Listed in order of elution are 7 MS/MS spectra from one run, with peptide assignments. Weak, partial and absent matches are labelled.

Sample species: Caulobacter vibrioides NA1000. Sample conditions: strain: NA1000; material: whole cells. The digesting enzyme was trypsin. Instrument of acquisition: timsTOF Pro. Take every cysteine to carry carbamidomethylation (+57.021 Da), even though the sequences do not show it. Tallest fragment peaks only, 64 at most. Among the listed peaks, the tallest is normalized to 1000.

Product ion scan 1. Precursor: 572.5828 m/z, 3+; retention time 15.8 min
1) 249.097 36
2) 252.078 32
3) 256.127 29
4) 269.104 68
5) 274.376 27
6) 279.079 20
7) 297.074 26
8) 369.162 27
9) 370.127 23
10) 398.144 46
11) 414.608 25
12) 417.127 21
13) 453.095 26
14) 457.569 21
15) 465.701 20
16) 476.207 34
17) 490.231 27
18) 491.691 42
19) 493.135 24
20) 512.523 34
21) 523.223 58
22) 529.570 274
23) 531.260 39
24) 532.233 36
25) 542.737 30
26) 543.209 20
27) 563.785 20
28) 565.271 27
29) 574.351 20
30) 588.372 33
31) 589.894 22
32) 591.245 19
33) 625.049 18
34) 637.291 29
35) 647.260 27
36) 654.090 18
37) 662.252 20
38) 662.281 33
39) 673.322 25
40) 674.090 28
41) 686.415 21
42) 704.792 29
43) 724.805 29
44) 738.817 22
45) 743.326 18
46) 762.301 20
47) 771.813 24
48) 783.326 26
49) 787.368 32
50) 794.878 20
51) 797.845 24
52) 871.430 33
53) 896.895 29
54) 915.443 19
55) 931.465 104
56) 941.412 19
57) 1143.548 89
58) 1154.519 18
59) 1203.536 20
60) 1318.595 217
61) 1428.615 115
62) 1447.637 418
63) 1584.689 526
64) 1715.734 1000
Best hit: MHEEEEIRGEDADR
P(correct): 0.90
Elemental formula: C67H106N22O29S | Calculated mass: 1714.7217 Da | Matched intensity: 58% | Source protein: GntR-family transcriptional regulator (CCNA_02904, A0A0H3CAZ4) | Protein positions: 126-139 | Species: Caulobacter vibrioides | Measured neutral mass: 1714.727 Da
Assignments: 476.207 y4; 662.281 y6; 931.465 y8; 1318.595 y11; 1447.637 y12; 1584.689 y13; 269.104 b2; 398.144 b3; 704.792 b12-H2O^2; 762.301 b13-H2O^2; 1715.734 precursor

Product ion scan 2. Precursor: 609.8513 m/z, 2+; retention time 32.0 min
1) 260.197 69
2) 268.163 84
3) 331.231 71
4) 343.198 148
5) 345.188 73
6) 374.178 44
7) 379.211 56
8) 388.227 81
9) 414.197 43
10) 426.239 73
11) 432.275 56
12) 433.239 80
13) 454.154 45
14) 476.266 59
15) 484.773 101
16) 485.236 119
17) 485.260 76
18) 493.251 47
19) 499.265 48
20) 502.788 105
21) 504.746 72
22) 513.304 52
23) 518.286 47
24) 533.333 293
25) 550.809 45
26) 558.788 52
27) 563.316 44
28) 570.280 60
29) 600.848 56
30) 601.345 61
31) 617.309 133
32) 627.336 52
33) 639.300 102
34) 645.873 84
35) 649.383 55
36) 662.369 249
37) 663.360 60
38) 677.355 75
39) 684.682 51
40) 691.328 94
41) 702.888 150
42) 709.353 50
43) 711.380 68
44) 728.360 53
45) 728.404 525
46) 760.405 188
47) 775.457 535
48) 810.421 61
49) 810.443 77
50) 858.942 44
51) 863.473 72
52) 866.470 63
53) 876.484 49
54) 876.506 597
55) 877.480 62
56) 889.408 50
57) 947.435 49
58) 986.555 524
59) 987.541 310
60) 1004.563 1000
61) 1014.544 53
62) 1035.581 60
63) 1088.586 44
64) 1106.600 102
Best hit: TIQTLETTALK
P(correct): 0.99
Elemental formula: C53H95N13O19 | Calculated mass: 1217.6867 Da | Matched intensity: 53% | Source protein: Alcohol dehydrogenase (CCNA_03181, A0A0H3CCH1) | Protein positions: 2-12 | Species: Caulobacter vibrioides | Measured neutral mass: 1217.688 Da
Assignments: 260.197 y2; 331.231 y3; 432.275 y4; 533.333 y5; 662.369 y6; 775.457 y7; 388.227 y7^2; 876.506 y8; 1004.563 y9; 502.788 y9^2; 343.198 b3; 986.555 y9-H2O; 987.541 y9-NH3; 550.809 y10-NH3^2; 426.239 b4-H2O; 600.848 precursor-H2O^2; 601.345 precursor-NH3^2

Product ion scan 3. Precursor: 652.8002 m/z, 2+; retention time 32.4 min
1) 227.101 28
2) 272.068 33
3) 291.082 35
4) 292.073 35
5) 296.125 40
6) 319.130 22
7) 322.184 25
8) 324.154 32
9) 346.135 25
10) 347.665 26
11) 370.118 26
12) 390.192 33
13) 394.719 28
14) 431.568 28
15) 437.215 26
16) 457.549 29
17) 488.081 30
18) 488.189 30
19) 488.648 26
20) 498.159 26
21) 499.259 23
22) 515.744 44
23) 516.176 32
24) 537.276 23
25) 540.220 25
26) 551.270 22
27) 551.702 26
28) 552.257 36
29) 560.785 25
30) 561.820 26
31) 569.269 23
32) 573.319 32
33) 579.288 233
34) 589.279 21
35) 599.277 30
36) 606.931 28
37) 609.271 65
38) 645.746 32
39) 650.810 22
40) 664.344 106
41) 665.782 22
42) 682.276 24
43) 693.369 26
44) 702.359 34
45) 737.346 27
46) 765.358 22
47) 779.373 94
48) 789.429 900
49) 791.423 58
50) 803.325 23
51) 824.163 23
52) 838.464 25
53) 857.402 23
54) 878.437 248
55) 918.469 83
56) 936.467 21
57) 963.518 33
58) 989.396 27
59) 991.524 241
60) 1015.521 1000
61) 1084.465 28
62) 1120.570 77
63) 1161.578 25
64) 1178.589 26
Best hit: ECPEPLAGEFR
P(correct): 0.99
Elemental formula: C56H85N15O19S | Calculated mass: 1303.5867 Da | Matched intensity: 52% | Source protein: TadB-related pilus assembly protein CpaG (cpaG, A0A0H3CC65) | Protein positions: 181-191 | Species: Caulobacter vibrioides | Measured neutral mass: 1303.586 Da
Assignments: 322.184 y2; 579.288 y5; 789.429 y7; 918.469 y8; 1015.521 y9; 516.176 b4; 499.259 y9-H2O^2; 272.068 b2-H2O; 227.101 PE internal; 324.154 PEP internal

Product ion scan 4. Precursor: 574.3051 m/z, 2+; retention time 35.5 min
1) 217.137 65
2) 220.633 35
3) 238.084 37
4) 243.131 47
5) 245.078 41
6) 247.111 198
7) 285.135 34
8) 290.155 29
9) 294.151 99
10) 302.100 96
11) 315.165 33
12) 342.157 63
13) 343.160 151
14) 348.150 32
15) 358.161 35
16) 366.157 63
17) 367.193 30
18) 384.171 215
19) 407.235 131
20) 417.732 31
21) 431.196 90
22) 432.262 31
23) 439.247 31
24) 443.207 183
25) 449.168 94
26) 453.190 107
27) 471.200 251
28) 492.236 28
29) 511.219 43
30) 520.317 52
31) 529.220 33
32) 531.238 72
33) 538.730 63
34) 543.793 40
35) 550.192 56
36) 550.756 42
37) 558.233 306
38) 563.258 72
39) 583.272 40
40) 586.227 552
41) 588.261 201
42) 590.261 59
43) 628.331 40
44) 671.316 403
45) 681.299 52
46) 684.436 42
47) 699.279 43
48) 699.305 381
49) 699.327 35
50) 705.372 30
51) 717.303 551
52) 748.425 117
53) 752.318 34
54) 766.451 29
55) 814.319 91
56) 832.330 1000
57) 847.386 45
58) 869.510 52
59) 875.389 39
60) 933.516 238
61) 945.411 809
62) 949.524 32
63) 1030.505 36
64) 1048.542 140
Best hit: VDGQDLLIM[Oxidation]K
P(correct): 0.90
Elemental formula: C49H86N12O17S | Calculated mass: 1146.5955 Da | Matched intensity: 11% | Source protein: Co-chaperonin GroES (groES, B8H164) | Protein positions: 77-86 | Species: Caulobacter vibrioides | Measured neutral mass: 1146.596 Da
Assignments: 294.151 y2; 407.235 y3; 520.317 y4; 748.425 y6; 933.516 y8; 1048.542 y9; 684.436 y6-CH4SO; 869.510 y8-CH4SO

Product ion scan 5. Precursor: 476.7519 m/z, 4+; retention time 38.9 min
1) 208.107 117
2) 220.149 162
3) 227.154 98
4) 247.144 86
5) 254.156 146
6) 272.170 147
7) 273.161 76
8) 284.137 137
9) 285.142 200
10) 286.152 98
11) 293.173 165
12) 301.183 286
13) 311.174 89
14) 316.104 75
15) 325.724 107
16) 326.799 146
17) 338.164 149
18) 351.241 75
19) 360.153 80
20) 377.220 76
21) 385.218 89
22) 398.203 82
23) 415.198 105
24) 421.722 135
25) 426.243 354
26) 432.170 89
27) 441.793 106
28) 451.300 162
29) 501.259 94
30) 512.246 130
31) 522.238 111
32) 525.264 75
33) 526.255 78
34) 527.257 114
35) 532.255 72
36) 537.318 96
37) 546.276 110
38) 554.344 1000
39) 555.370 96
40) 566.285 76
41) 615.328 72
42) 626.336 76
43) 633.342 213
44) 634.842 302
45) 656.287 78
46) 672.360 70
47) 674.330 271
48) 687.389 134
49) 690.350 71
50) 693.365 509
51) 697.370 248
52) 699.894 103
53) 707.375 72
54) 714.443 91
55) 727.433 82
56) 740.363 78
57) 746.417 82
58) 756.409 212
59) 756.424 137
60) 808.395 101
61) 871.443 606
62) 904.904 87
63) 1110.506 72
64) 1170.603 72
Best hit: VFFDKPWIDAMPRPGK
P(correct): 0.90
Elemental formula: C91H134N22O21S | Calculated mass: 1902.9815 Da | Matched intensity: 28% | Source protein: Oligoendopeptidase F (CCNA_03422, A0A0H3CEW3) | Protein positions: 342-357 | Species: Caulobacter vibrioides | Measured neutral mass: 1902.978 Da
Assignments: 301.183 y3; 554.344 y5; 756.424 y7; 871.443 y8; 1170.603 y10; 247.144 b2; 537.318 y5-NH3; 566.285 b9-NH3^2; 415.198 WID internal; 512.246 PWID internal; 527.257 DKPW internal

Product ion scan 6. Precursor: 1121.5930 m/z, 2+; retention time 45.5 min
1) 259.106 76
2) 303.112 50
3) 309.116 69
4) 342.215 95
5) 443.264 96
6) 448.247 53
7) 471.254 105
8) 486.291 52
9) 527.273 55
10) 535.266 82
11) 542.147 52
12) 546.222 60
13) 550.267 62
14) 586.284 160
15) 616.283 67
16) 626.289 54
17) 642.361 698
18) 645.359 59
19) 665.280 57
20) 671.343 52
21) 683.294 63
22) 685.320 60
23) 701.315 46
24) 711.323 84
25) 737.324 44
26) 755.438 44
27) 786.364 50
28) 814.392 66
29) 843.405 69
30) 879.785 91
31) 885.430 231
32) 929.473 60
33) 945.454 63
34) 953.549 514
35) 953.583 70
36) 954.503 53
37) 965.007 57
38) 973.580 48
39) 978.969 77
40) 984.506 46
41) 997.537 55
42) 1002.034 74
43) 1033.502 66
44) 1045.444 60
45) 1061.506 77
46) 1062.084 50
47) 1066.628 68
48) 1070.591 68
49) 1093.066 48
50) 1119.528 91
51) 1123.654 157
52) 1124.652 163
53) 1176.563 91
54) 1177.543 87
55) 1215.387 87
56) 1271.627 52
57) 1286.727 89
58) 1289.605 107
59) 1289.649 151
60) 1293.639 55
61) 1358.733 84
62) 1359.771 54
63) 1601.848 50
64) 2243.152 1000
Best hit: GGLSGVDDLAAYGIPTIPEAVAR
P(correct): 0.99
Elemental formula: C99H160N26O33 | Calculated mass: 2241.1641 Da | Matched intensity: 43% | Source protein: Phosphotransferase family protein (CCNA_00301, A0A0H3C4Z9) | Protein positions: 270-292 | Species: Caulobacter vibrioides | Measured neutral mass: 2241.171 Da
Assignments: 642.361 y6; 755.438 y7; 953.549 y9; 1066.628 y10; 1123.654 y11; 1286.727 y12; 1093.066 y22^2; 471.254 b6; 586.284 b7; 701.315 b8; 814.392 b9; 885.430 b10; 1119.528 b12; 1176.563 b13; 1289.649 b14; 683.294 b8-H2O; 1271.627 b14-H2O; 443.264 a6; 1124.652 y11 isotope

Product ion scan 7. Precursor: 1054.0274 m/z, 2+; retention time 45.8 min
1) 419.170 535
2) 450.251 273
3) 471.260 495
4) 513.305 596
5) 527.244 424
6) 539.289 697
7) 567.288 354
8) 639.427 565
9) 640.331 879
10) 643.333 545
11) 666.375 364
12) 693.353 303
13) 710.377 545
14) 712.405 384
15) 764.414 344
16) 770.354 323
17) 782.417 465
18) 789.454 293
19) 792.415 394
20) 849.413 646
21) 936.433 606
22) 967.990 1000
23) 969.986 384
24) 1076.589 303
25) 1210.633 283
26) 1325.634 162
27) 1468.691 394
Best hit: TAPGAELAAAIDATFGGM[Oxidation]DALK
P(correct): 0.60
Also possible: none of these [0.40]
Measured neutral mass: 2106.040 Da
Assignments: 1325.634 y13; 967.990 y20^2; 527.244 b6; 640.331 b7; 782.417 b9; 693.353 b8-H2O